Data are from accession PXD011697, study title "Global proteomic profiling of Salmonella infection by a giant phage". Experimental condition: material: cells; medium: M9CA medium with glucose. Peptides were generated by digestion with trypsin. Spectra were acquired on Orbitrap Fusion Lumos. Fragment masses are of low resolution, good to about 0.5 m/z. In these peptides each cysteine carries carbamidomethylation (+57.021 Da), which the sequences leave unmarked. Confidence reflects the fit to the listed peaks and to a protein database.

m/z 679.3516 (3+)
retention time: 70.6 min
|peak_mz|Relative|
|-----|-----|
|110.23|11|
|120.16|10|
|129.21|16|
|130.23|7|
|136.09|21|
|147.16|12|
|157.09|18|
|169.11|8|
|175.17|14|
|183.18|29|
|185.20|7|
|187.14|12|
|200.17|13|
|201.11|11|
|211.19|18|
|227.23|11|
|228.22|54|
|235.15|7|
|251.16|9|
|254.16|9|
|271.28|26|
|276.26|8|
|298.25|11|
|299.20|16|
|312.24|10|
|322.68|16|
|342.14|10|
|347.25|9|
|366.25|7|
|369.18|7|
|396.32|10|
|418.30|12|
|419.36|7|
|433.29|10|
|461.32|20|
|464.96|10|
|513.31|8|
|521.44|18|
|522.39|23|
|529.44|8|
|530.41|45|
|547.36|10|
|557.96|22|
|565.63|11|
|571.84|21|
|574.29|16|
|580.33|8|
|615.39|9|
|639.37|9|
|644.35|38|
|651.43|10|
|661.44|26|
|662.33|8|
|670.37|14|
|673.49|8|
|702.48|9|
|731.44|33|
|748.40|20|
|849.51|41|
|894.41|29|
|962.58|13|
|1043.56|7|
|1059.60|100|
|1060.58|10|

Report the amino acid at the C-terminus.
Lysine, i.e. K.

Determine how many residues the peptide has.
It contains 18 residues.

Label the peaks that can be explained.
y(1)	147.16
y(2)	276.26
y(3)	347.25
y(4)	418.30
y(5)	547.36
y(6)	644.35
y(6)^2	322.68
y(7)	731.44
y(7)^2	366.25
y(8)	894.41
b(4)	461.32
b(5)	574.29
b(6)	702.48
b(9)	1043.56
b(9)^2	522.39
b(9)-H2O^2	513.31
a(4)	433.29
b(8)^2 or b(12)^3	464.96
b(10)^2 or y(15)^3	571.84
precursor-H2O^3	673.49
imm(H)	110.23
imm(Y)	136.09

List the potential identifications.
[Gln->pyro-Glu]-QLVHLKPEDVYSPEAAEK
Chance of being right: 0.99
Close rivals: none

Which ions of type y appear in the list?
y1, y2, y3, y4, y5, y6, y7 and y8.

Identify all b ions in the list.
b4, b5, b6 and b9.

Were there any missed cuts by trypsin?
None were missed.